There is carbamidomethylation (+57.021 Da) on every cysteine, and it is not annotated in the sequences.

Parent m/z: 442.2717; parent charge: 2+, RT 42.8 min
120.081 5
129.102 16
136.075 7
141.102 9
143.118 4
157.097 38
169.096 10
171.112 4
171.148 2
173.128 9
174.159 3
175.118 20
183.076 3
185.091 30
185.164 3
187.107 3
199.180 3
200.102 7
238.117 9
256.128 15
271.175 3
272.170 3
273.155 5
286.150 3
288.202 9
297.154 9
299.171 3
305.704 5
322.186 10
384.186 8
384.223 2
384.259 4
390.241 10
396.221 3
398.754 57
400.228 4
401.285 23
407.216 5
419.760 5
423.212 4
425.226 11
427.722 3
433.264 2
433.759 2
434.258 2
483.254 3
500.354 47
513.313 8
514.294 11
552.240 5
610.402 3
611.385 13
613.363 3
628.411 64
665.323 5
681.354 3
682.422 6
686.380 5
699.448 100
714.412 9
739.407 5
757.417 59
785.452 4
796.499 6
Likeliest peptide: SPAQVLLR
Confidence in the match: near certain, 99%
PTMs: none; Calculated monoisotopic mass: 882.5287 Da; Precursor mass error: +0.2 ppm; Share of listed intensity explained: 68%; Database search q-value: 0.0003; Protein: D-xylose reductase [NAD(P)H] (GRE3, A0A1D8PNK3); Precursor neutral mass: 882.529 Da; Order not fixed by the main ion series: none
Fragment matches: 699.45 (y6) | 628.41 (y5) | 398.75 (y7²⁺) | 500.35 (y4) | 157.10 (a2) | 185.09 (b2) | 401.29 (y3) | 175.12 (y1) | 256.13 (b3) | 611.39 (y5-NH3) | 390.24 (y7-NH3²⁺) | 169.10 (internal-PA) | 288.20 (y2) | 297.15 (internal-PAQ) | 141.10 (internal-PA-CO) | 238.12 (b3-H2O) | 384.19 (b4) | 200.10 (internal-AQ) | 682.42 (y6-NH3) | 796.50 (y7) | 384.26 (y3-NH3) | 299.17 (internal-AQV) | 483.25 (b5) | 396.22 (internal-PAQV) | 271.18 (y2-NH3) | 434.26 (p-NH3²⁺ isotope) | 433.26 (p-H2O²⁺) | 433.76 (p-NH3²⁺)

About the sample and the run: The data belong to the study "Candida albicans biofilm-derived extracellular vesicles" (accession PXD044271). The sample was taken from Candida albicans. Recorded for this sample: strain: SC5314; material: biofilm-derived extracellular vesicles; medium: RPMI 1640 with HEPES; time: 48 h biofilm growth. Digestion of the proteins employed trypsin. The instrument in this experiment was Q Exactive HF.